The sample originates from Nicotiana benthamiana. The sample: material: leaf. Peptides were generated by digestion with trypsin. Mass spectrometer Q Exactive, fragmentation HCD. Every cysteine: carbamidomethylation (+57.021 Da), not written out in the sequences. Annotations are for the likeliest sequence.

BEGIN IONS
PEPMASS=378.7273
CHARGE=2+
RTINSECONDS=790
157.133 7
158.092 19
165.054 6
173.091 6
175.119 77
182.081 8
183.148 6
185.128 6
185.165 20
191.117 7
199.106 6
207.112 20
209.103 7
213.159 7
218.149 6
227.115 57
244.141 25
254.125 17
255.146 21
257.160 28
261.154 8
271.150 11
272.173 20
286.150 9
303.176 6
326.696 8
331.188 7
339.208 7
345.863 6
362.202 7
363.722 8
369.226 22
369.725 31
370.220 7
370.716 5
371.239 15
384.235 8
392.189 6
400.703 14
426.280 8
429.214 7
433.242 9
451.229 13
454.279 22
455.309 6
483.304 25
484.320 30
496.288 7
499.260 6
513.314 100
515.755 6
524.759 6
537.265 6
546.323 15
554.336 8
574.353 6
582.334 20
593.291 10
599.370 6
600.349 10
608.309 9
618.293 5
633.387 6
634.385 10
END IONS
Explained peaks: 175.12 [y1 +R]; 303.18 [y3 +AG]; 513.31 [y5 +LP]; 257.16 [y5++]; 600.35 [y6 +S]; 244.14 [b2 +RS]; 454.28 [b4 +LP]; 582.33 [b6 +AG]; 158.09 [y1-NH3]; 286.15 [y3-NH3]; 496.29 [y5-NH3]; 227.12 [b2-NH3]; 426.28 [a4]; 369.73 [precursor-H2O++]
Sequence: RSLPAGR
Confidence: about even, 45%
Competing matches: other (about even, 55%)
Observed mass: 755.440 Da